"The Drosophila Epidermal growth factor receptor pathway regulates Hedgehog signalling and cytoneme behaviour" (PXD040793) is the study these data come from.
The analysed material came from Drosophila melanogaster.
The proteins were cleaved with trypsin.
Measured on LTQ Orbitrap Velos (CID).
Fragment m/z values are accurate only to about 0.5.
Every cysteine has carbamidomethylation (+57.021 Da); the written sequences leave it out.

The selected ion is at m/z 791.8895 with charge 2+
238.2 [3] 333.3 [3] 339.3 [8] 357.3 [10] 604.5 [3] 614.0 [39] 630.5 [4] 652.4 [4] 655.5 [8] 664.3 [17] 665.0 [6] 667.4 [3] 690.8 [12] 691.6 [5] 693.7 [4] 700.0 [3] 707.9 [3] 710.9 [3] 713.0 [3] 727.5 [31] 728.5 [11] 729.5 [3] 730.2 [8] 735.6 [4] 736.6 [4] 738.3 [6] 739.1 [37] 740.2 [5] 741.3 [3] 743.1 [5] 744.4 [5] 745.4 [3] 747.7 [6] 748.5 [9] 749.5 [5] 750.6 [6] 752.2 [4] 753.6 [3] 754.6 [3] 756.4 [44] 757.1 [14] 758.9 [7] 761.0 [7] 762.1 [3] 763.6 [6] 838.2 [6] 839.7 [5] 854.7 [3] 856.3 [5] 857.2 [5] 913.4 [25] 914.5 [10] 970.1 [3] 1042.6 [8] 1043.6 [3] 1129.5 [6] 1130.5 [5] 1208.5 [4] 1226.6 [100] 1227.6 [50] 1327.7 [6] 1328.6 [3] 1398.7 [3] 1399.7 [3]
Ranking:
* SPATPSEEGPPTVSAR (prob. 0.99)
Modifications: none
Mass error: +0.6 ppm
Bonds covered: 10 of 15
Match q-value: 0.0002
Species: Drosophila melanogaster
Matched peaks:
238.2,b3-H2O
333.3,y3
339.3,b4-H2O
357.3,b4
614.0,y12(2+)
630.5,y6
652.4,b7-H2O
655.5,y13-H2O(2+)
664.3,y13(2+)
690.8,y14-H2O(2+)
700.0,y14(2+)
727.5,y7
728.5,y7 M+1
748.5,y15(2+)
838.2,b9-H2O
856.3,b9
913.4,y9
914.5,y9 M+1
1042.6,y10
1043.6,y10 M+1
1129.5,y11
1130.5,y11 M+1
1208.5,y12-H2O
1226.6,y12
1227.6,y12 M+1
1327.7,y13
1328.6,y13 M+1
1398.7,y14
1399.7,y14 M+1